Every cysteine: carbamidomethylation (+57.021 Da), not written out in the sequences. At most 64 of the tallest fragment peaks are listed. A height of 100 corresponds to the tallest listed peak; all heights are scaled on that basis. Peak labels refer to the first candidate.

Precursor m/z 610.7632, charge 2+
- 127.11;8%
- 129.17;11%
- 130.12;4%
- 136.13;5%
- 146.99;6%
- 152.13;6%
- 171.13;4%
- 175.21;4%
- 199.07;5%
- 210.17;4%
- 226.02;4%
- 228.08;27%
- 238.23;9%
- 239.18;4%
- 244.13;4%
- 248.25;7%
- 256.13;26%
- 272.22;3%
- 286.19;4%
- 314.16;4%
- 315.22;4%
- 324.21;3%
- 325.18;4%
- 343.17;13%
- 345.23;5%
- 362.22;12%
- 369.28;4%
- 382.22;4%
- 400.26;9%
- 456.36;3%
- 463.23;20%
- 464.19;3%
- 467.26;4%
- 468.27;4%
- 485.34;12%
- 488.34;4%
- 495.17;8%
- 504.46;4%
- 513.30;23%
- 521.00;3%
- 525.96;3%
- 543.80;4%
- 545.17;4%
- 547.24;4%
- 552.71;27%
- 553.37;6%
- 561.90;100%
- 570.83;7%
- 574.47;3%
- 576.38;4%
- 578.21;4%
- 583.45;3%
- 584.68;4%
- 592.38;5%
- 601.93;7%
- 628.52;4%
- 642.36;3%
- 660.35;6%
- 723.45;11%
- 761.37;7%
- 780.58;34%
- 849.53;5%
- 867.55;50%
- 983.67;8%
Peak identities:
248.25  y2+ +TK
362.22  y3+ +N
463.23  y4+ +T
723.45  y6+ +IF
780.58  y7+ +G
867.55  y8+ +S
129.17  y1-H2O+
345.23  y3-NH3+
592.38  y5-H2O+
849.53  y8-H2O+
127.11  b2-H3PO4+
256.13  b3-H3PO4+
343.17  b4-H3PO4+
400.26  b5-H3PO4+
513.30  b6-H3PO4+
660.35  b7-H3PO4+
761.37  b8-H3PO4+
561.90  precursor-H3PO4++
464.19  y4+ isotope
Peptide call: GS(ph)ESGIFTNTK (highly likely, 95%)
Mods: phosphorylation on S2
Molecular formula: C48H78N13O22P
Calculated monoisotopic mass: 1219.5122 Da
Precursor mass error: -0.3 ppm
Bond coverage: 6 of 10
Protein: Fibrinogen alpha chain (FGA, P02671)
Protein positions: 548-558
Measured neutral mass: 1219.512 Da
Stretches of unproven order: G1-E3, I6-F7, T10-K11

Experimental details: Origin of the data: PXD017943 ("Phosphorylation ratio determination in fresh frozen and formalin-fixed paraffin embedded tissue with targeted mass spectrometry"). In terms of species, the sample is from Homo sapiens. Experimental condition: material: formalin-fixed paraffin-embedded brain tissue; clinical group: glioblastoma multiforme. Instrument: Orbitrap Fusion Lumos. Fragment tolerance: 0.5 m/z.